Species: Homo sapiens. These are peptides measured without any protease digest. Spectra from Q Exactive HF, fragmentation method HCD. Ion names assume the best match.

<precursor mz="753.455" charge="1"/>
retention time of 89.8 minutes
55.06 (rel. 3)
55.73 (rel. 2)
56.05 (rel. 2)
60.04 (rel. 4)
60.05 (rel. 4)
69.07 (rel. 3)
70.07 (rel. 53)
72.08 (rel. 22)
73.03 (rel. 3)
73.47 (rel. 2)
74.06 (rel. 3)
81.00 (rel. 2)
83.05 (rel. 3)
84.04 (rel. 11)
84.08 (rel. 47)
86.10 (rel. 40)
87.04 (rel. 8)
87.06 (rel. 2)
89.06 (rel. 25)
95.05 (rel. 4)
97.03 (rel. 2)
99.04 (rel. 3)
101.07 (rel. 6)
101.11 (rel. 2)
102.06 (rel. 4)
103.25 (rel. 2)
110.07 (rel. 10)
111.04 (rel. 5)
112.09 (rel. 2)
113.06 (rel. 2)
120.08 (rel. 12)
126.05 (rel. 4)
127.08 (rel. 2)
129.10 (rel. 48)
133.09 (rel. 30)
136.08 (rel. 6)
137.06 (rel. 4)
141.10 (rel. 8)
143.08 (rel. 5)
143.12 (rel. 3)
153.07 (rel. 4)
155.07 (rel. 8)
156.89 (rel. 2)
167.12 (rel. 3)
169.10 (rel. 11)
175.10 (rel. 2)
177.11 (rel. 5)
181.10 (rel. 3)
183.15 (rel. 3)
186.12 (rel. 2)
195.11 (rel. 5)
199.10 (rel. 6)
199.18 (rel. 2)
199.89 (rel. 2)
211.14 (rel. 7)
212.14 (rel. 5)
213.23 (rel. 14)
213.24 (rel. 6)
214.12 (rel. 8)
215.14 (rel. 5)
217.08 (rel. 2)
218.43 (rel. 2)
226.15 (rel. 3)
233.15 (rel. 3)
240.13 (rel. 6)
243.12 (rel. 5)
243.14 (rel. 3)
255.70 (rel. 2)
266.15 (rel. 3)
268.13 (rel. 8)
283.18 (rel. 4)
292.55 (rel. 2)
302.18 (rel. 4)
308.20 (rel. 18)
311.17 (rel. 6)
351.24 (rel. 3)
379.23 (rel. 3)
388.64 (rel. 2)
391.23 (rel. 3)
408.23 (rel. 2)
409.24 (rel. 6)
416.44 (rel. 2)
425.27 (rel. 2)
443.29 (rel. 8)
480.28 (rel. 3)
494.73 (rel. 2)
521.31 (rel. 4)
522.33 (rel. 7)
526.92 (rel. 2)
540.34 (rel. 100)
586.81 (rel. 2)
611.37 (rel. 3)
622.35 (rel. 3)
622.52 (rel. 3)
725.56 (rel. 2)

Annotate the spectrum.
233.15 y2
443.29 y4
540.34 y5
611.37 y6
143.08 b2
214.12 b3
311.17 b4
408.23 b5
521.31 b6
622.35 b7
215.14 y2-H2O
425.27 y4-H2O
522.33 y5-H2O
186.12 a3
283.18 a4
240.13 int. AAP
266.15 int. APP
308.20 int. PPL
379.23 int. APPL
409.24 int. PPLT
70.07 imm P
74.06 imm T
86.10 imm L/I

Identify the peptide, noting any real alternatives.
AAAPPLTL (prob. 98%)

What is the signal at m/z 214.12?
The ion observed at m/z 214.12 is b3. It represents the first 3 residues (AAA), charge 1+.

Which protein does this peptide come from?
Bcl-2-binding component 3, isoforms 3/4 (BBC3, Q96PG8), residues 195 to 202.

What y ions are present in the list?
y2, y4, y5 and y6.

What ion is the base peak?
The peak at m/z 540.34 belongs to y5, i.e. the last 5 residues (PPLTL), charge 1+.